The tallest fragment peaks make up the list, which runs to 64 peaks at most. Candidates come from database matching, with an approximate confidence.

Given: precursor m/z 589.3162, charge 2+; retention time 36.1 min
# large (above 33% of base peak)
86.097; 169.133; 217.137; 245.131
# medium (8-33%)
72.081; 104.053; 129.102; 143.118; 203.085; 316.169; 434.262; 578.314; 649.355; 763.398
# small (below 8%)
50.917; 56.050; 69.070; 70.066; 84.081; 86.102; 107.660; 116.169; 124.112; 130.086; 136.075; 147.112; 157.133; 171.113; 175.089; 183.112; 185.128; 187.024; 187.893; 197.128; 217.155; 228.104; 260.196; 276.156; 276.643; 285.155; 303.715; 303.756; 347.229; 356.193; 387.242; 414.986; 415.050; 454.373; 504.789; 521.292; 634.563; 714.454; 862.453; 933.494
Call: IMAVNAGSSSLK (99%)
PTMs: none
Formula: C49H88N14O17S
Calculated monoisotopic mass: 1176.6173 Da
Error: +0.5 ppm
Cleavages seen: 10 of 11
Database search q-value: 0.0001
Protein: Acetate kinase (ackA, A0A3F3GYV1)
Organism: Fructobacillus tropaeoli
Interpreted peaks: y1 = 147.112 | y2 = 260.196 | y3 = 347.229 | y4 = 434.262 | y5 = 521.292 | y6 = 578.314 | y7 = 649.355 | y8 = 763.398 | y9 = 862.453 | y10 = 933.494 | b2 = 245.131 | b3 = 316.169 | y1-H2O = 129.102 | y1-NH3 = 130.086 | a2 = 217.137 | internal AV-CO = 143.118 | internal AV = 171.113 | internal MA-CO = 175.089 | internal MA = 203.085 | internal AVN = 285.155 | internal AVNA = 356.193 | immonium V = 72.081 | immonium K-NH3 = 84.081 | immonium L/I = 86.097 | immonium M = 104.053

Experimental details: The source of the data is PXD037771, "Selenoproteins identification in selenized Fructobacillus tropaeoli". The specimen is from Fructobacillus tropaeoli. Conditions of this sample: strain: CRL 2034; material: cell-free extract; medium: MRSf; time: 24 h growth; extract: size-exclusion chromatography selenium peak fraction, trypsin digest. For digestion, trypsin was used. The fragmentation method was HCD, and the measurements were made on Q Exactive HF.